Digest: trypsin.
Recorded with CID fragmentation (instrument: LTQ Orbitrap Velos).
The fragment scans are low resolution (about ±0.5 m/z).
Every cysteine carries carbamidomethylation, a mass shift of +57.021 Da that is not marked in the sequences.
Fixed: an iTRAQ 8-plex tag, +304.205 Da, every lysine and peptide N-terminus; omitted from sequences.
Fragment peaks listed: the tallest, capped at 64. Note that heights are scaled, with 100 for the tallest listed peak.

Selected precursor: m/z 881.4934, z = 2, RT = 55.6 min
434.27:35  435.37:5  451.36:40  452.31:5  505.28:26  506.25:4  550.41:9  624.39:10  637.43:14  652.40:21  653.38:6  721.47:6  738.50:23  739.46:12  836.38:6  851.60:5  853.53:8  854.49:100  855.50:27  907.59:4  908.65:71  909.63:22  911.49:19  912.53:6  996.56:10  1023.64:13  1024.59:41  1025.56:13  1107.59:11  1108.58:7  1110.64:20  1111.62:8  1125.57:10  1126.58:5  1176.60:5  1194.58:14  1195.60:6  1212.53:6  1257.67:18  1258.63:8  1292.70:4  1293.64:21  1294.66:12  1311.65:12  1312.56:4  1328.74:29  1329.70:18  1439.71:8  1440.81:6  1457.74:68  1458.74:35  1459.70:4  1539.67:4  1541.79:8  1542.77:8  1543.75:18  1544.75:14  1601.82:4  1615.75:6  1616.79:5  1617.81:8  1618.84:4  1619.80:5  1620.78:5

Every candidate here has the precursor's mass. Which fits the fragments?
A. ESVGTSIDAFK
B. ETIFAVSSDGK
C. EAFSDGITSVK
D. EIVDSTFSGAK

C
Matched ions (b and y): 4 for A, 4 for B, 19 for C and 4 for D.

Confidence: 99%
Ions assigned: y1 at 451.36 | y2 at 550.41 | y3 at 637.43 | y4 at 738.50 | y5 at 851.60 | y6 at 908.65 | y7 at 1023.64 | y8 at 1110.64 | y9 at 1257.67 | y10 at 1328.74 | b1 at 434.27 | b2 at 505.28 | b3 at 652.40 | b4 at 739.46 | b5 at 854.49 | b6 at 911.49 | b7 at 1024.59 | b8 at 1125.57 | b9 at 1212.53 | b10 at 1311.65 | b5-H2O at 836.38 | b8-H2O at 1107.59 | b9-H2O at 1194.58 | b10-H2O at 1293.64 | a3 at 624.39 | a7 at 996.56 | b1 13C at 435.37 | y1 13C at 452.31 | b2 13C at 506.25 | b3 13C at 653.38 | b5 13C at 855.50 | y6 13C at 909.63 | b6 13C at 912.53 | b7 13C at 1025.56 | b8-H2O 13C at 1108.58 | y8 13C at 1111.62 | b8 13C at 1126.58 | b9-H2O 13C at 1195.60 | y9 13C at 1258.63 | b10-H2O 13C at 1294.66 | b10 13C at 1312.56 | y10 13C at 1329.70